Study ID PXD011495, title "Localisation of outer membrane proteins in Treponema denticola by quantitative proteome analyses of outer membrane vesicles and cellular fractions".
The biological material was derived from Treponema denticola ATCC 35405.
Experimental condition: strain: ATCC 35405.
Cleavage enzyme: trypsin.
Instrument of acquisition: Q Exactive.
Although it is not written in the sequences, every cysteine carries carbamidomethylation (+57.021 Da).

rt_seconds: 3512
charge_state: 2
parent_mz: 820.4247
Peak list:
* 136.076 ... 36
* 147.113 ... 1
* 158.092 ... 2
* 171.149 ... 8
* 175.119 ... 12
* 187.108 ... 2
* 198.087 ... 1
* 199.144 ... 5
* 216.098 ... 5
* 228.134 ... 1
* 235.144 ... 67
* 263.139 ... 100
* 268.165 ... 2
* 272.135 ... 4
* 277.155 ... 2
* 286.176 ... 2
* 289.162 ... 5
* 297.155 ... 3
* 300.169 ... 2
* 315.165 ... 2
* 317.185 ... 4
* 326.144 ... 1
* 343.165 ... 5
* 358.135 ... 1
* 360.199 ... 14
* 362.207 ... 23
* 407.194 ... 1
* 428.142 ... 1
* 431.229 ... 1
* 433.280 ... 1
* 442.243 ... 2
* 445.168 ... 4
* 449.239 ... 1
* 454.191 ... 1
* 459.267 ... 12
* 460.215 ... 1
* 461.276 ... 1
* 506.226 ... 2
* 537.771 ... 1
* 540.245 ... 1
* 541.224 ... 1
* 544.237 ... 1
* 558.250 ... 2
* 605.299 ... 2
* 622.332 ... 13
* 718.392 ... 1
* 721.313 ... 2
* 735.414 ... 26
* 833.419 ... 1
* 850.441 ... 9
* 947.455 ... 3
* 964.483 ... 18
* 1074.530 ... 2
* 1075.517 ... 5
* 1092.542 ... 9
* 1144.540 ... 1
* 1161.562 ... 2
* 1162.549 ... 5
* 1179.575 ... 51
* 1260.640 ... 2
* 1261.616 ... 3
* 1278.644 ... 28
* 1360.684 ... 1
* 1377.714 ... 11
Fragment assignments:
136.076 immonium Y
158.092 y1-NH3
171.149 int VV-CO
175.119 y1
187.108 int VS
198.087 int SQ-H2O
199.144 int VV
216.098 int SQ
235.144 a2
263.139 b2
268.165 int VVS-H2O
272.135 y2-NH3
277.155 int LY
286.176 int VVS
289.162 y2
297.155 int VSQ-H2O
315.165 int VSQ
358.135 int QND
360.199 y3
362.207 b3
433.280 a4
442.243 y4-NH3
445.168 int SQND
449.239 int YVVS
459.267 y4
461.276 b4
506.226 int NDLY
537.771 y9-H2O^2
605.299 y5-NH3
622.332 y5
718.392 y6-NH3
735.414 y6
833.419 y7-NH3
850.441 y7
947.455 y8-NH3
964.483 y8
1074.530 y9-H2O
1075.517 y9-NH3
1092.542 y9
1161.562 y10-H2O
1162.549 y10-NH3
1179.575 y10
1260.640 y11-H2O
1261.616 y11-NH3
1278.644 y11
1360.684 y12-NH3
1377.714 y12
Candidate: VYVVSQNDLYVANR
Match probability: 0.99
Modifications: none
Molecular formula: C73H114N20O23
Theoretical neutral mass: 1638.8366 Da
Explained intensity: 95%
Cleavages seen: 12 of 13
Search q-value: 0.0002
Order not fixed by the main ion series: V1-Y2